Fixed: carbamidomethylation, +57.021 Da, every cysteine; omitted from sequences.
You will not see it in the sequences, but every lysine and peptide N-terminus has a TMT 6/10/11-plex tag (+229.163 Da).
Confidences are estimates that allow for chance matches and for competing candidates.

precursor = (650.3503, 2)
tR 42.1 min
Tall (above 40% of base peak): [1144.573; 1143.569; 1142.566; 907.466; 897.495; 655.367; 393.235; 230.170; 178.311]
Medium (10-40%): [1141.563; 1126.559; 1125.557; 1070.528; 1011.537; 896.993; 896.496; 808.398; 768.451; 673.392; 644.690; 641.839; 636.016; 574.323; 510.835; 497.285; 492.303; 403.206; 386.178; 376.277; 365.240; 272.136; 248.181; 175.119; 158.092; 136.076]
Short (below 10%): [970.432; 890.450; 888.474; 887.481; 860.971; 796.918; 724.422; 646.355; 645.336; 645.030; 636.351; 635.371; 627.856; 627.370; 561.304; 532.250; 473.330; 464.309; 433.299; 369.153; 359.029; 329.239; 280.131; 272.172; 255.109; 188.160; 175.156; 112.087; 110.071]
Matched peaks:
mz,ion
175.12,y1 +R
403.21,y3 +NN
532.25,y4 +E
645.34,y5 +I
808.40,y6 +Y
907.47,y7 +V
393.24,b1 +Y
492.30,b2 +V
655.37,b3 +Y
768.45,b4 +I
897.50,b5 +E
1011.54,b6 +N
158.09,y1-17
272.14,y2-17
386.18,y3-17
365.24,a1
464.31,a2
627.37,a3
641.84,prec-17(2+)
112.09,immonium R-17
136.08,immonium Y
230.17,intact tag
Putative peptide: YVYIENNR, 99%
Mods: only the fixed ones; Elemental formula: C56[13C]4H91N14[15N]O17; Monoisotopic mass: 1298.6822 Da; Error: +3.0 ppm; Intensity explained: 48%; Stretches of unproven order: none

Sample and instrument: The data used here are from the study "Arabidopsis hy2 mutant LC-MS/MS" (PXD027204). The sample material stems from Arabidopsis thaliana. Recorded for this sample: strain: Col-4; material: seedlings; genotype: wild type; medium: half-strength Murashige and Skoog, 1% sucrose, agar; fraction: 5. The protease used was trypsin. Recorded with HCD fragmentation (instrument: Orbitrap Fusion Lumos).